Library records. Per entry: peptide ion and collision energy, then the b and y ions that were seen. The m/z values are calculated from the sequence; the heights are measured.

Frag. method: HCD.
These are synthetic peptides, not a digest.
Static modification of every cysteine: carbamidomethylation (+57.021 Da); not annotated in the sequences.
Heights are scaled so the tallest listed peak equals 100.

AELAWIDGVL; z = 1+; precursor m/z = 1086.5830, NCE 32
201.087 22 b2
231.170 1 y2
288.192 1 y3
314.171 96 b3
385.208 100 b4
403.219 2 y4
516.303 3 y5
571.287 81 b5
684.372 22 b6
702.382 5 y6
799.398 4 b7
856.420 11 b8
955.488 5 b9

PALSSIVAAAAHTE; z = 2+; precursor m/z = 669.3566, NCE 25
148.060 12 y1
169.097 96 b2
249.108 13 y2
282.181 68 b3
369.213 47 b4
386.167 32 y3
456.245 29 b5
457.204 18 y4
528.241 34 y5
545.306 29 b12(2+)
569.329 39 b6
585.312 4 y12(2+)
595.830 34 b13(2+)
599.278 42 y6
668.398 33 b7
670.315 80 y7
739.435 16 b8
769.384 100 y8
810.472 13 b9
881.509 9 b10
882.468 34 y9
952.546 9 b11
969.500 40 y10
1056.532 67 y11
1089.605 5 b12
1169.616 46 y12
1240.653 13 y13

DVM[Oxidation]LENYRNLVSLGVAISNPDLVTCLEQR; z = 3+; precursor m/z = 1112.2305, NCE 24
175.119 5 y1
303.178 9 y2
362.138 6 b3
432.220 9 y3
475.222 3 b4
545.304 5 y4
576.261 2 b9(2+)
604.265 3 b5
615.811 20 y10(2+)
632.803 12 b10(2+)
672.832 5 y11(2+)
682.337 14 b11(2+)
705.335 11 y5
716.348 3 y12(2+)
725.853 13 b12(2+)
772.891 2 y13(2+)
782.395 4 b13(2+)
806.383 39 y6
810.906 73 b14(2+)
860.440 34 b15(2+)
881.371 2 b7
886.454 2 y16(2+)
895.959 35 b16(2+)
905.451 16 y7
942.996 1 y17(2+)
952.501 8 b17(2+)
986.512 3 y18(2+)
996.017 5 b18(2+)
1018.535 9 y8
1037.472 2 b8
1053.038 2 b19(2+)
1101.565 5 b20(2+)
1133.562 6 y9
1151.515 2 b9
1215.620 1 b22(2+)
1230.615 100 y10
1264.599 8 b10
1265.155 1 b23(2+)
1344.658 33 y11
1363.667 32 b11
1366.213 1 y24(2+)
1431.690 46 y12
1450.699 7 b12
1544.774 14 y13
1563.784 11 b13
1615.811 9 y14
1620.805 4 b14
1714.879 1 y15
1719.873 8 b15
1771.901 3 y16
1790.911 5 b16
1903.995 3 b17
1991.027 2 b18

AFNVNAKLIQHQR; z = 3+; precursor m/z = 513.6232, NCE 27
175.119 9 y1
219.113 17 b2
303.178 3 y2
333.156 8 b3
432.224 2 b4
440.236 7 y3
461.783 4 y7(2+)
497.301 4 y8(2+)
554.323 30 y9(2+)
568.295 9 y4
603.857 23 y10(2+)
660.878 100 y11(2+)
681.379 7 y5
734.413 8 y12(2+)
745.399 2 b7
794.463 7 y6
858.483 2 b8
922.558 3 y7

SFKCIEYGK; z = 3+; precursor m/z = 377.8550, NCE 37
147.113 46 y1
204.134 100 y2
235.108 6 b2
262.120 1 b4(2+)
305.166 4 y5(2+)
363.203 5 b3
367.198 52 y3
449.229 2 y7(2+)
496.240 14 y4
523.233 28 b4
609.324 6 y5
636.317 2 b5
769.355 9 y6